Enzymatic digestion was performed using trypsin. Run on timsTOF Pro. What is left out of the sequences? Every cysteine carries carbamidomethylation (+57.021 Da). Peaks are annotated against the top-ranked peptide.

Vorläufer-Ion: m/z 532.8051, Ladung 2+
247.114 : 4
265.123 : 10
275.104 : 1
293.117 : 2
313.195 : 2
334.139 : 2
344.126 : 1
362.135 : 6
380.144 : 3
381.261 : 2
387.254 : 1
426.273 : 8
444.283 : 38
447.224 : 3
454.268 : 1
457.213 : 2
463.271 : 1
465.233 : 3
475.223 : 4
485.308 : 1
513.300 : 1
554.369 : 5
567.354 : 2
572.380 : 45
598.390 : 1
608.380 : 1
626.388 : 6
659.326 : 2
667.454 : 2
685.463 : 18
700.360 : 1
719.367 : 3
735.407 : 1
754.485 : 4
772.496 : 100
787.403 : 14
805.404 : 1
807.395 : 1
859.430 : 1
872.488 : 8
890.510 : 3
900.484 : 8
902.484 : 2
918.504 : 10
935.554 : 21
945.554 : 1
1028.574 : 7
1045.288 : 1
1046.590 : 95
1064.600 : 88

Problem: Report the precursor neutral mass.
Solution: M = (m/z − 1.00728) × 2 = 1063.596 Da.

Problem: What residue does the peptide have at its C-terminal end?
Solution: Lysine, K.

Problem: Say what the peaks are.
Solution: {"a2+": 265.123, "b2-H2O+": 275.104, "b2+": 293.117, "b3-H2O+": 362.135, "b3+": 380.144, "y4-H2O+": 426.273, "y4+": 444.283, "b4-H2O+": 475.223, "y5-H2O+": 554.369, "y5+": 572.380, "y6-H2O+": 667.454, "y6+": 685.463, "b6-H2O+": 700.360, "y7-H2O+": 754.485, "y7+": 772.496, "b7-H2O+": 787.403, "b7+": 805.404, "b8-H2O+": 900.484, "b8+": 918.504, "y8+": 935.554, "parent+": 1064.600}

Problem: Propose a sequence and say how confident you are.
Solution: EYSIKPSLK - secure